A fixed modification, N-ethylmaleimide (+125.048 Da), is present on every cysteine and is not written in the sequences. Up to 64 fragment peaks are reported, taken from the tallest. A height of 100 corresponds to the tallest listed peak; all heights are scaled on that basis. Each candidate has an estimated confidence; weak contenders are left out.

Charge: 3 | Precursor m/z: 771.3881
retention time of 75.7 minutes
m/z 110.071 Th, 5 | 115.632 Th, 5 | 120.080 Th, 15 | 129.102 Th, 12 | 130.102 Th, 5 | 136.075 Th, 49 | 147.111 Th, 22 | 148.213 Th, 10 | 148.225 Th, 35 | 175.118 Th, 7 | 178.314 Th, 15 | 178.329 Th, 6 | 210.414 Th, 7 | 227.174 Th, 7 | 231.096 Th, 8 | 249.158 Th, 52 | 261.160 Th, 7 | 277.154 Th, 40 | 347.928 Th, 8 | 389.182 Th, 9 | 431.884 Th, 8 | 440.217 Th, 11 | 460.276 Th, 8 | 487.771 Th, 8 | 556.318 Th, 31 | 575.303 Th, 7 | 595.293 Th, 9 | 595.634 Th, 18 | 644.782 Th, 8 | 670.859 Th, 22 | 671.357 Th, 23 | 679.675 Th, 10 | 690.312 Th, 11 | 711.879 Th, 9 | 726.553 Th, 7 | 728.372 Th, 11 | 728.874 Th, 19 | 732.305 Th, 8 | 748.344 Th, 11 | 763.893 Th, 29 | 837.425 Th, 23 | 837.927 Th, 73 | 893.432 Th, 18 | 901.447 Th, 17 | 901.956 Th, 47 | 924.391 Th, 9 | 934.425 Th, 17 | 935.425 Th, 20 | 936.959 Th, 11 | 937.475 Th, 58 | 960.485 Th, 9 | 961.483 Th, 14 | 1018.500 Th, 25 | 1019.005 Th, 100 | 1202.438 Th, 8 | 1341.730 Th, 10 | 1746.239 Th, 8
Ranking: {"YLYAQFADGPLLGGRDDAIEK": "99%"}
PTMs: none
Formula: C105H158N26O33
Calculated mass: 2311.1485 Da
Intensity explained: 45%
Precursor neutral mass: 2311.142 Da
Peaks accounted for: 120.08 is imm. F, 129.10 is y1-H2O, 136.08 is imm. Y, 147.11 is y1, 227.17 is internal LL, 249.16 is a2, 277.15 is b2, 440.22 is b3, 460.28 is y4, 575.30 is y5, 670.86 is y13 2+, 671.36 is y13 2+ isotope, 728.37 is y14 2+, 763.89 is y15 2+, 837.43 is y16 2+, 901.45 is y17 2+, 1018.50 is y19 2+, 1019.01 is b19 2+

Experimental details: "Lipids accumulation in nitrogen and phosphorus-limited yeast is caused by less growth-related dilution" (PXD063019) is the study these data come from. The study covers Yarrowia lipolytica and Rhodotorula toruloides. The sample: strain: IFO0880; material: cells; method: label-free data-dependent acquisition, Orbitrap Fusion Lumos. Proteolysis was carried out with trypsin. Which fragmentation method? HCD.